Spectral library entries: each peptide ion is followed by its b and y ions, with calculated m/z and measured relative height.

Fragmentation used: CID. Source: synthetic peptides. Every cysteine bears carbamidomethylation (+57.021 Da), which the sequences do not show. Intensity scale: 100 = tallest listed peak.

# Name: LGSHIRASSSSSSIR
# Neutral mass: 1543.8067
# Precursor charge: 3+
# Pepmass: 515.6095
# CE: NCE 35
[716.369, 100%] y14++
[575.812, 80%] y11++
[687.858, 58%] y13++
[644.342, 30%] y12++
[549.299, 19%] y5
[636.331, 19%] y6
[723.363, 18%] y7
[411.733, 17%] b8++
[462.267, 17%] y4
[498.765, 17%] b10++
[455.249, 12%] b9++
[332.698, 10%] b6++
[395.204, 8%] b4
[375.235, 6%] y3
[508.288, 6%] b5
[542.281, 6%] b11++
[881.432, 6%] y9
[175.119, 5%] y1
[368.217, 5%] b7++
[171.113, 4%] b2
[441.220, 4%] y9++
[629.313, 4%] b13++
[810.395, 4%] y8
[258.145, 2%] b3
[288.203, 2%] y2
[519.270, 2%] y10++
[585.797, 2%] b12++
[685.855, 2%] b14++
[822.458, 2%] b8
[735.426, 1%] b7
[909.490, 1%] b9
$$$$

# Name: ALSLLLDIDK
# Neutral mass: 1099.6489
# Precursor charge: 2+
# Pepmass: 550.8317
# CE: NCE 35
[916.535, 100%] y8
[603.335, 67%] y5
[716.419, 53%] y6
[490.251, 44%] y4
[498.329, 36%] b5
[611.413, 28%] b6
[829.503, 15%] y7
[185.128, 12%] b2
[385.245, 11%] b4
[458.771, 11%] y8++
[272.160, 8%] b3
[839.524, 8%] b8
[726.440, 7%] b7
[262.140, 6%] y2
[375.224, 6%] y3
[954.551, 6%] b9
[515.313, 3%] y9++
$$$$

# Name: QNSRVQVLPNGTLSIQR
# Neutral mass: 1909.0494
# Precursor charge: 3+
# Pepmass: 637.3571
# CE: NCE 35
[804.447, 100%] b15++
[493.275, 50%] y9++
[985.543, 42%] y9
[463.264, 34%] b8++
[925.521, 31%] b8
[549.817, 12%] y10++
[406.722, 11%] b7++
[503.294, 10%] y4
[812.437, 7%] b7
[616.378, 6%] y5
[704.389, 6%] b13++
[774.447, 5%] y7
[597.323, 3%] b11++
[599.351, 3%] y11++
[717.425, 3%] y6
[888.490, 3%] y8
[303.178, 2%] y2
[357.188, 2%] b6++
[416.262, 2%] y3
[511.791, 2%] b9++
[568.812, 2%] b10++
[647.847, 2%] b12++
[747.905, 2%] b14++
[834.481, 2%] y15++
[868.476, 2%] b16++
[1098.627, 2%] y10
[713.369, 1%] b6
$$$$

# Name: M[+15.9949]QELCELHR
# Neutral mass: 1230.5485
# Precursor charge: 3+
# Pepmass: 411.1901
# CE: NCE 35
[478.735, 100%] y7++
[405.144, 85%] b3
[312.178, 28%] y2
[357.671, 28%] y5++
[425.262, 26%] y3
[542.764, 25%] y8++
[554.305, 25%] y4
[414.213, 23%] y6++
[276.101, 18%] b2
[213.135, 15%] y3++
[518.228, 12%] b4
[807.301, 11%] b6
[175.119, 10%] y1
[529.226, 9%] b8++
[277.656, 6%] y4++
[714.335, 6%] y5
[156.593, 3%] y2++
[678.259, 3%] b5
$$$$

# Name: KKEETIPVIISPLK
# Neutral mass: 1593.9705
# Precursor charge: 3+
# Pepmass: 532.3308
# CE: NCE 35
[433.789, 100%] y8++
[729.414, 40%] b6
[670.450, 17%] y6
[866.571, 15%] y8
[365.211, 11%] b6++
[463.271, 10%] b8++
[519.813, 10%] b9++
[557.366, 9%] y5
[413.737, 4%] b7++
[444.282, 4%] y4
[769.518, 4%] y7
[576.355, 3%] b10++
[357.250, 2%] y3
[515.282, 2%] b4
[724.940, 2%] b13++
[925.535, 2%] b8
[335.729, 1%] y6++
[490.331, 1%] y9++
[616.330, 1%] b5
[619.871, 1%] b11++
$$$$

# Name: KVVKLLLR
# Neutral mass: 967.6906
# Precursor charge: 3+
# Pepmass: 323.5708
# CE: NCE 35
[420.805, 100%] y7++
[257.689, 45%] y4++
[401.287, 41%] y3
[288.203, 37%] y2
[371.271, 34%] y6++
[455.334, 21%] b4
[514.371, 16%] y4
[228.171, 10%] b2
[284.713, 10%] b5++
[175.119, 6%] y1
[341.255, 6%] b6++
[201.147, 5%] y3++
[327.239, 4%] b3
[642.466, 3%] y5
[397.797, 2%] b7++
[568.418, 1%] b5
$$$$

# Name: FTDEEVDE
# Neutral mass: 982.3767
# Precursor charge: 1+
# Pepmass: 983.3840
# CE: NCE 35
[721.304, 100%] b6
[836.316, 96%] y7
[622.235, 39%] b5
[493.193, 8%] b4
[620.241, 6%] y5
[735.268, 5%] y6
[364.150, 4%] b3
[491.198, 4%] y4
$$$$